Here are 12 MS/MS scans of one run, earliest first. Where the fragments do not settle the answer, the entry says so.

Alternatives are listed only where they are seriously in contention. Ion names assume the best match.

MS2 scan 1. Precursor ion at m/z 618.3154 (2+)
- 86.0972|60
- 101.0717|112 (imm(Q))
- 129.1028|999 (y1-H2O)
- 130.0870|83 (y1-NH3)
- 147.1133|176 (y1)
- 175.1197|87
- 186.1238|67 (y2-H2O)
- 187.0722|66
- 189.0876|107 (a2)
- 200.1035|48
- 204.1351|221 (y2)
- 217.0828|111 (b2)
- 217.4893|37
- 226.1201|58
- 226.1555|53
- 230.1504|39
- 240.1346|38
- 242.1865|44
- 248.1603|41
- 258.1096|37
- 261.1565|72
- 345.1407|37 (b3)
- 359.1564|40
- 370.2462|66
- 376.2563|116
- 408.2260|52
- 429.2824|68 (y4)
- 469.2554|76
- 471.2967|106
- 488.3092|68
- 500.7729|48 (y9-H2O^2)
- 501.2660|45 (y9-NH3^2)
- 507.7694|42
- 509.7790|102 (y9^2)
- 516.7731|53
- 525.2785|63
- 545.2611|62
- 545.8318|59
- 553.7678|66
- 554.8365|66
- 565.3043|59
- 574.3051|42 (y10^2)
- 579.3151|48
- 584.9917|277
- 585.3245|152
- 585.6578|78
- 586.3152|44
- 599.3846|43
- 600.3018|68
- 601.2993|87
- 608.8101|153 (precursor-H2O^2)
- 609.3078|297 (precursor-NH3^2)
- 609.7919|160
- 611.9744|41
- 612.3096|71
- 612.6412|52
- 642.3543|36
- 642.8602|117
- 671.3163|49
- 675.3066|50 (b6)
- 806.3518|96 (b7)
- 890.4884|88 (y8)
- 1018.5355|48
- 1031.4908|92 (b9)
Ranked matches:
  SEQSSRMPKGK via the M+1 peak (0.99)
Modified residues: none
Monoisotopic mass: 1233.6136 Da

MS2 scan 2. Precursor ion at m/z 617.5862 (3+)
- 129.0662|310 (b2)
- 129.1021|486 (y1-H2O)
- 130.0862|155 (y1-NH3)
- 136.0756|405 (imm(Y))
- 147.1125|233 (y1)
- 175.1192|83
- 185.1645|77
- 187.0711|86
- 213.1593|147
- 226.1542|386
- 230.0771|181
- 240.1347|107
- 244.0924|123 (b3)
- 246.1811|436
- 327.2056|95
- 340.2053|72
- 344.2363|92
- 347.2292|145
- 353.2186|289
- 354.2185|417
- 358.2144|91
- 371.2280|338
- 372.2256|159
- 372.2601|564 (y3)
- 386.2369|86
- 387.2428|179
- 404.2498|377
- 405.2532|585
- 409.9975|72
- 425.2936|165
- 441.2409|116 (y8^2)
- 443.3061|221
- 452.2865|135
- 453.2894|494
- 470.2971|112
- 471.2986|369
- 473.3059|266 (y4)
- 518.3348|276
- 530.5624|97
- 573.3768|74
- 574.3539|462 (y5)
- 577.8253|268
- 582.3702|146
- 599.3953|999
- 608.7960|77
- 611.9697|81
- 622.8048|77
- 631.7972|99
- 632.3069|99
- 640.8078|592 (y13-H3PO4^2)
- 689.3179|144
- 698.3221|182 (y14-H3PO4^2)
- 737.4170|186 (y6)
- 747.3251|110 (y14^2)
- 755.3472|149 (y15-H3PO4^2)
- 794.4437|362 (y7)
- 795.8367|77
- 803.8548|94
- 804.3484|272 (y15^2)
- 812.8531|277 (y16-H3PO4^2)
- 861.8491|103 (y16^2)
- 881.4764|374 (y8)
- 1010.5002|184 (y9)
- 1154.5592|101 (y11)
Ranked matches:
  GADNDGS(ph)GSESGYTTPKK (0.80)
  GADNDGSGS(ph)ESGYTTPKK (0.20)
The doubt is over which residue is modified.

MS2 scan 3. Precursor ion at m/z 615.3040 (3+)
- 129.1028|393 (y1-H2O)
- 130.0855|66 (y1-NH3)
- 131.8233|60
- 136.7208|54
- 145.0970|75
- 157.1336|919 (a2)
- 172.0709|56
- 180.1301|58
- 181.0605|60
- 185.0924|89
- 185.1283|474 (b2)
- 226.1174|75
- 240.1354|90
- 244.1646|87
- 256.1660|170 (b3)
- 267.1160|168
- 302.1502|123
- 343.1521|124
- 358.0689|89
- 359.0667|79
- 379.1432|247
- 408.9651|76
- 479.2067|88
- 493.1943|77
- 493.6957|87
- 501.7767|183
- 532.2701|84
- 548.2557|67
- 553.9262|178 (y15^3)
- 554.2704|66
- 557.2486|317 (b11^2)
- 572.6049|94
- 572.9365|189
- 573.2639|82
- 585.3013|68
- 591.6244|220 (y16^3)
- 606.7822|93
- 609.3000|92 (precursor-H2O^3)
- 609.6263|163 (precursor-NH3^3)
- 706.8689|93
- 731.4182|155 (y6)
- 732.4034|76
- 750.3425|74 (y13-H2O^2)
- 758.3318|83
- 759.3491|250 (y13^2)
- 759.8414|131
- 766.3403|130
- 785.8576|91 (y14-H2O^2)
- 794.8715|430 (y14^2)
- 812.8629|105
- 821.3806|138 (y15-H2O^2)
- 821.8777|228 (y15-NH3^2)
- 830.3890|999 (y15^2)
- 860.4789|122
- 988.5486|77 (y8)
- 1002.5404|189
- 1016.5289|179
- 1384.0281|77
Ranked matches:
  ALAAGGYDVEKNNSRIK + a calcium ion in place of two protons (+37.947 Da) (site open) (0.40)

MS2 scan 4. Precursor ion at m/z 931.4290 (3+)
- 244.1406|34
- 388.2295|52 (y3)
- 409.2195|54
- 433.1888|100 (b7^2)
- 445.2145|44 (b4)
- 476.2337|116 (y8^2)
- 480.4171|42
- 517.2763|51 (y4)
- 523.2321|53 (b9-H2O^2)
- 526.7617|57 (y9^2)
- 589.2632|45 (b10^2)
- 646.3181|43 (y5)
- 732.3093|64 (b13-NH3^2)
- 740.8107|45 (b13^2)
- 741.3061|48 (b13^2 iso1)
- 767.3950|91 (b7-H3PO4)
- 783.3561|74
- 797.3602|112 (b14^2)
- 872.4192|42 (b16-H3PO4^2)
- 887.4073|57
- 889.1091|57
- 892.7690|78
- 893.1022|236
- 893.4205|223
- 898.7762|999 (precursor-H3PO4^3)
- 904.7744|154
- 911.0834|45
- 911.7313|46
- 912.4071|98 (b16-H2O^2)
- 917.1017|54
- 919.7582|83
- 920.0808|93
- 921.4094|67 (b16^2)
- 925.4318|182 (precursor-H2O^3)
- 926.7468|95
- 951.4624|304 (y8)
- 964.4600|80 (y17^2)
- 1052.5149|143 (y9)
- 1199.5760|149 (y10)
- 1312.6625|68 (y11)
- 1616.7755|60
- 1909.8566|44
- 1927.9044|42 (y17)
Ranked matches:
  RNSSPRS(ph)PTNSSEIFTPAHEENVR (0.85)
Modified residues: phosphorylation on S7
Monoisotopic mass: 2791.2675 Da

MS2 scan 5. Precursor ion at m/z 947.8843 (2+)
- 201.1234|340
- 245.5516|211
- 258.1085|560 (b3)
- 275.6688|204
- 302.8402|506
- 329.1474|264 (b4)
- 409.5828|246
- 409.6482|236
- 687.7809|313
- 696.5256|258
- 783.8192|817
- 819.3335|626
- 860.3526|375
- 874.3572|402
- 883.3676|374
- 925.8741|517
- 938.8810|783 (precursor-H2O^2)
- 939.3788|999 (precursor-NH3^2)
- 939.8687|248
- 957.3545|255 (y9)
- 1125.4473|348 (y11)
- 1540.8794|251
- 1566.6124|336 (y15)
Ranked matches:
  AGEAPTENPAPATEQSSAE + a calcium ion in place of two protons (+37.947 Da) (site open) (0.40)

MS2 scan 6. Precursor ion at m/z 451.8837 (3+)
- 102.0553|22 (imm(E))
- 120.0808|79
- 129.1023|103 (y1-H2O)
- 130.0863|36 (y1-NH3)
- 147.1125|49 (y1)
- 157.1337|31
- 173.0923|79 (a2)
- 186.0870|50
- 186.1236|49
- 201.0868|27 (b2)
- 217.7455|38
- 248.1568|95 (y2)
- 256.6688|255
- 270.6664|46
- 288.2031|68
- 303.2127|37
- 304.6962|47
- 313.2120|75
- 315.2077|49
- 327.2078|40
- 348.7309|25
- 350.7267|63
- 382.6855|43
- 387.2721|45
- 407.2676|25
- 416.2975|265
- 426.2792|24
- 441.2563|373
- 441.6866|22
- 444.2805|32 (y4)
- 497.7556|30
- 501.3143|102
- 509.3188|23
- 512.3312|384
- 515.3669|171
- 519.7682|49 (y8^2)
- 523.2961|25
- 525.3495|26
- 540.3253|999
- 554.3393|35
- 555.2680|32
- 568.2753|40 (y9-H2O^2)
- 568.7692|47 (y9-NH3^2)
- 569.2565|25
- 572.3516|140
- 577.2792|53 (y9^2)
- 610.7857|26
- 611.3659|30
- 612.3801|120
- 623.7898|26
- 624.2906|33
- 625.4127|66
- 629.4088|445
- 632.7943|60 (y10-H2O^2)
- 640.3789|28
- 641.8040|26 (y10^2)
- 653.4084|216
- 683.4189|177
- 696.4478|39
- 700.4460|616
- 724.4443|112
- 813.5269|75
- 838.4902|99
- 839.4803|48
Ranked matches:
  AEDKEWIPVTK with a calcium ion in place of two protons (+37.947 Da); the site is not settled (0.40)

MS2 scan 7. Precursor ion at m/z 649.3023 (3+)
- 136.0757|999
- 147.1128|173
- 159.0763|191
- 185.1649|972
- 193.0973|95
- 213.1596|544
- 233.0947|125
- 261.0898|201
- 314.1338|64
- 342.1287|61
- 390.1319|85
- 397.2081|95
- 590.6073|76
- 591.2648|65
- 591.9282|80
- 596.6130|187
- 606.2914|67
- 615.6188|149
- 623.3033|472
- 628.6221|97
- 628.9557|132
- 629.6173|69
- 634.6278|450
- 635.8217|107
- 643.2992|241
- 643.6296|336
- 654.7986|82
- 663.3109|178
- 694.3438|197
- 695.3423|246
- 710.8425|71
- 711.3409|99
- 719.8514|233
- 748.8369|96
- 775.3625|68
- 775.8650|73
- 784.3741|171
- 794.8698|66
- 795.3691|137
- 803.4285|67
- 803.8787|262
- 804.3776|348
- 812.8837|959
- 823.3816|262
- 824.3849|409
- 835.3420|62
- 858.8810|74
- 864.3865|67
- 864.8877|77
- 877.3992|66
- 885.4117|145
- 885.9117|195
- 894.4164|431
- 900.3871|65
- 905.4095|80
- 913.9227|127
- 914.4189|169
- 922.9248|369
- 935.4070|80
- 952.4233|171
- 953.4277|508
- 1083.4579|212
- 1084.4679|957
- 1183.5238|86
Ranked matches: not identified

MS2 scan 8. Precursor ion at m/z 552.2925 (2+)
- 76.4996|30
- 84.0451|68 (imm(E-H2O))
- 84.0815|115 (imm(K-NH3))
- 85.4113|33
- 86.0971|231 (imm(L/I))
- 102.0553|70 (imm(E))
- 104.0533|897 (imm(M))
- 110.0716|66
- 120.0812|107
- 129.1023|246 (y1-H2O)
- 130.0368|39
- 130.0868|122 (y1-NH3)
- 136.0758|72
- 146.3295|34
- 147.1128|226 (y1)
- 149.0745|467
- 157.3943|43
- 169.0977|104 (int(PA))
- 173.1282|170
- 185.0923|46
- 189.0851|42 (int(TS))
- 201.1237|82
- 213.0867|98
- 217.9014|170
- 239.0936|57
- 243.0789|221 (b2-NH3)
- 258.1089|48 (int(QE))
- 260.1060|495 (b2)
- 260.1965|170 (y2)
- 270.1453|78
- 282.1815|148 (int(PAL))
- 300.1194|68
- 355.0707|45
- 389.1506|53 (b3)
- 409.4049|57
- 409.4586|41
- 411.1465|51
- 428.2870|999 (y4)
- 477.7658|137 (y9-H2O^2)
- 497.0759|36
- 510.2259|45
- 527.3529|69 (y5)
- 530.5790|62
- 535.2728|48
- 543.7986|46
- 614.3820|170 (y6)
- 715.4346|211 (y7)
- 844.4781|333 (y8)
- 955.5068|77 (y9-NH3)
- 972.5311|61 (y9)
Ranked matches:
  MQETSVPALK (0.99)
Modified residues: none
Monoisotopic mass: 1102.5692 Da
Cleavage: one end was not made by the enzyme

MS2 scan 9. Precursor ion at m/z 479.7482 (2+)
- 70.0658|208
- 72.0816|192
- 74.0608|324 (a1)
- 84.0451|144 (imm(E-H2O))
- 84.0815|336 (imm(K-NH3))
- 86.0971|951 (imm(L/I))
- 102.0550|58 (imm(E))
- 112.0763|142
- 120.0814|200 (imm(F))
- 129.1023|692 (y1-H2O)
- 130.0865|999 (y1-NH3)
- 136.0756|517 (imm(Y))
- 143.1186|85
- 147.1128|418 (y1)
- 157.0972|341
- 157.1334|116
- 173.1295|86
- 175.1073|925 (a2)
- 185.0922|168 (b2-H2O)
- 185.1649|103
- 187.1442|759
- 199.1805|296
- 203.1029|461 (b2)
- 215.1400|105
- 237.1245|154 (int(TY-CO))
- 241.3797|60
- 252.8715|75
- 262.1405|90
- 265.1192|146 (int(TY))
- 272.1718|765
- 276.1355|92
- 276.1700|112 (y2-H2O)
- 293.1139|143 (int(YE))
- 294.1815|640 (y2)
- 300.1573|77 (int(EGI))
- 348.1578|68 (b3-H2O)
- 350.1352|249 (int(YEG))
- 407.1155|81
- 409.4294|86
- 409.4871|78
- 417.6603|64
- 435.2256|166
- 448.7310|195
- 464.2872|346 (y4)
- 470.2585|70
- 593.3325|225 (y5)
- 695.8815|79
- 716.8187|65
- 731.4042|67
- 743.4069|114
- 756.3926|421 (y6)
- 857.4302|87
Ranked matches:
  TTYEGIFK (0.99)
Modified residues: none
Monoisotopic mass: 957.4807 Da
Cleavage: one end was not made by the enzyme

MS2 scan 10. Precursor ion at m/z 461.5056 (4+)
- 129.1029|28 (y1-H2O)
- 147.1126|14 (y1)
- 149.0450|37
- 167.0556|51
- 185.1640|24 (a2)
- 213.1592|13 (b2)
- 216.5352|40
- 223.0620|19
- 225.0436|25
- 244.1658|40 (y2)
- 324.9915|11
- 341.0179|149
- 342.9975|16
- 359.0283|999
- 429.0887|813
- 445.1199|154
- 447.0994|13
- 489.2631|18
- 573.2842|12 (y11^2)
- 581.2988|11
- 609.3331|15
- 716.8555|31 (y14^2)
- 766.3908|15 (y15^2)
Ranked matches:
  VLVVSSIVAGGPQKPEPK with a calcium ion in place of two protons (+37.947 Da) (unlocalised) (0.40)

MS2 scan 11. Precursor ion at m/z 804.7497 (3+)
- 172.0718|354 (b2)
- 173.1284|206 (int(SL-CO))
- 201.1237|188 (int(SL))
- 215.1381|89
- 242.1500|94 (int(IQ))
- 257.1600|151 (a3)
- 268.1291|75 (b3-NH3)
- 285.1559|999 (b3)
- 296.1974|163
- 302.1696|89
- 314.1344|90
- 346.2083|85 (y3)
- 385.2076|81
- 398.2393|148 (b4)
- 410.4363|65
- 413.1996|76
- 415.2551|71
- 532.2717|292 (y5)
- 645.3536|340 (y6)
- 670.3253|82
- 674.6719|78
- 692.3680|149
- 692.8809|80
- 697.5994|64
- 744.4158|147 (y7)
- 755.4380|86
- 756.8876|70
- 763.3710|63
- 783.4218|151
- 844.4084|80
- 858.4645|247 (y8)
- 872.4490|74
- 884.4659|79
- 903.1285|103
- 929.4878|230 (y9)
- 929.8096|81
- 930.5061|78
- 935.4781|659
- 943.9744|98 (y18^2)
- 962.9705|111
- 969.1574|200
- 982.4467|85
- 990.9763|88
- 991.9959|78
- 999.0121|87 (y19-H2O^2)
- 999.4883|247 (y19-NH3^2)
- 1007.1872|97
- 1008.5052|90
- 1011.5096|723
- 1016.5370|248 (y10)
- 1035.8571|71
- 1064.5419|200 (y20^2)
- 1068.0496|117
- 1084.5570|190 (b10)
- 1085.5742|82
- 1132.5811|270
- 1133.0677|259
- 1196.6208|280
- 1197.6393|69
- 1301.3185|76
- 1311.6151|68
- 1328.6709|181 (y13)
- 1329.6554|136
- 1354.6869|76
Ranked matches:
  NGLIQSLKDDPSQSANVLGEAQK (0.75)

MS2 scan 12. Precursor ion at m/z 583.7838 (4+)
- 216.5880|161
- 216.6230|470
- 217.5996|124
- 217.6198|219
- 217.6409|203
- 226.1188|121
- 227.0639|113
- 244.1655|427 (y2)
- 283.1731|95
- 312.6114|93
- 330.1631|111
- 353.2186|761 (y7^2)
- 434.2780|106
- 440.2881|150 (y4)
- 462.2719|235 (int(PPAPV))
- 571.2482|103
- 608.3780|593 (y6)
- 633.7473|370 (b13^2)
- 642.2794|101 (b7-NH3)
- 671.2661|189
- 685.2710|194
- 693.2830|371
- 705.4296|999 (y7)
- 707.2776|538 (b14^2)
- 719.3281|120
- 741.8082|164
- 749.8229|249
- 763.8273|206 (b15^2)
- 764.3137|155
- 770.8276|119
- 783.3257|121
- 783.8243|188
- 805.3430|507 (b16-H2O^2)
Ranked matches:
  SDGAAEKQSGT(ph)PGFLTPPAPVPK (0.35)
  SDGAAEKQS(ph)GTPGFLTPPAPVPK (0.25)
  S(ph)DGAAEKQSGTPGFLTPPAPVPK (0.20)
  SDGAAEKQSGTPGFLT(ph)PPAPVPK (0.05)
The doubt is over which residue is modified.

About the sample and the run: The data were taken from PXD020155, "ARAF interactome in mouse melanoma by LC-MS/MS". Sample source (organism): Mus musculus. Enzymatic digestion was performed using trypsin. Fragment spectra were generated by HCD and measured on Q Exactive HF-X.